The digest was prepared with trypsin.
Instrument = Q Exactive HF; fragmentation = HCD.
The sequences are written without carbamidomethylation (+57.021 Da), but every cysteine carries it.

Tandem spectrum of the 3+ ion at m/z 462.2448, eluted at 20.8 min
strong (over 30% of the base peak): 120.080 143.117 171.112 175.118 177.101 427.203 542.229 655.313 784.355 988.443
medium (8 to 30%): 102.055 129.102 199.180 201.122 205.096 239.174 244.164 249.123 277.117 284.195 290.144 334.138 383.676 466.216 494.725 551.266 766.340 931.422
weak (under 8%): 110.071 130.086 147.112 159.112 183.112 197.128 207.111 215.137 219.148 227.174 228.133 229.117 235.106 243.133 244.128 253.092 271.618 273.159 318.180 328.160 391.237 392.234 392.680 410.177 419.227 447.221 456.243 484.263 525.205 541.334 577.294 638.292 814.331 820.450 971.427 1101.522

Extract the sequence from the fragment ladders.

The precursor sits at m/z 462.2448 with charge 3+, so the neutral mass is 1383.713 Da.

y-ion series, C-terminus onward, starting at 19.018 (water plus a proton):
y1 175.118: +156.100 = R
y2 290.144: +115.026 = D
y3 427.203: +137.059 = H
y4 542.229: +115.026 = D
y5 655.313: +113.084 = L/I
y6 784.355: +129.042 = E
y7 931.422: +147.067 = F
y8 988.443: +57.021 = G
y9 1101.522: +113.079 = L/I
Gap from the last y ion to MH+: 283.20 = a stretch that the mass alone does not identify

Reading from the N-terminal end, the b series starts at a proton (1.007):
b2 171.112: +170.105 = a gap consistent with A + V, or G + L/I
b3 284.195: +113.083 = L/I

These singly charged ions give only part of the sequence: [gap 170.105]LLGFELDHDR. L stands for leucine or isoleucine, which have the same mass.

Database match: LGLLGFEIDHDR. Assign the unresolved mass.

The gap of 170.105 is LG, calculated 170.106.
Whole peptide: calculated 1383.715 Da, measured 1383.713.

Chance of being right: 0.99
Explained peaks: immonium E 102.055; immonium H 110.071; immonium F 120.080; a(2) 143.117; b(2) 171.112; y(1) 175.118; int GF-CO 177.101; int LL-CO 199.180; int ID-CO 201.122; int GF 205.096; int EI-CO 215.137; int LL 227.174; int ID 229.117; int EI 243.133; int FE-CO 249.123; int DH 253.092; y(4)++ 271.618; int FE 277.117; b(3) 284.195; y(2) 290.144; int LGF 318.180; y(5)++ 328.160; int GFE 334.138; y(6)-H2O++ 383.676; y(6)++ 392.680; y(3)-NH3 410.177; y(3) 427.203; int LGFE 447.221; precursor-H2O+++ 456.243; y(7)++ 466.216; y(8)++ 494.725; y(4)-NH3 525.205; y(4) 542.229; y(9)++ 551.266; y(5)-NH3 638.292; y(5) 655.313; y(6)-H2O 766.340; y(6) 784.355; y(7) 931.422; y(8) 988.443; y(9) 1101.522